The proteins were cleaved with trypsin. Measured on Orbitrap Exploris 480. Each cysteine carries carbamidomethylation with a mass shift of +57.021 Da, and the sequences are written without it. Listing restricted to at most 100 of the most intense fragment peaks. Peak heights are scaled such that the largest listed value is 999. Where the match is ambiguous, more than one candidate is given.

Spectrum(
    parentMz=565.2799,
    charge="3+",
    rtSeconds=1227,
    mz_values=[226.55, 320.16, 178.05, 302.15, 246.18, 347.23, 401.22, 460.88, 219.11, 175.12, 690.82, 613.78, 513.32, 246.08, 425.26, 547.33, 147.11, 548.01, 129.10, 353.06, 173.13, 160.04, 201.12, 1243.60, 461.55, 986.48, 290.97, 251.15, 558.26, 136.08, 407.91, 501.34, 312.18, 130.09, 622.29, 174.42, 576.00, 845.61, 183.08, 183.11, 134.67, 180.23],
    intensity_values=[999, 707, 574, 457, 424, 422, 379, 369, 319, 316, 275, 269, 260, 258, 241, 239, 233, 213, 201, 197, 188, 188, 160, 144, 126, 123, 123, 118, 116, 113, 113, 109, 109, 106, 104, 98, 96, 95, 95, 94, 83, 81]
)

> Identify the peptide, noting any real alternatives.
VTIHQETCYHLHR
Confidence: confident

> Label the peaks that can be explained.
{"imm. Y": 136.08, "a2": 173.13, "y1": 175.12, "b2-H2O": 183.11, "b2": 201.12, "y2": 312.18, "y3": 425.26, "y10(3+)": 460.88, "y8(2+)": 558.26, "y9-NH3(2+)": 613.78, "y9(2+)": 622.29, "y10(2+)": 690.82, "y7": 986.48}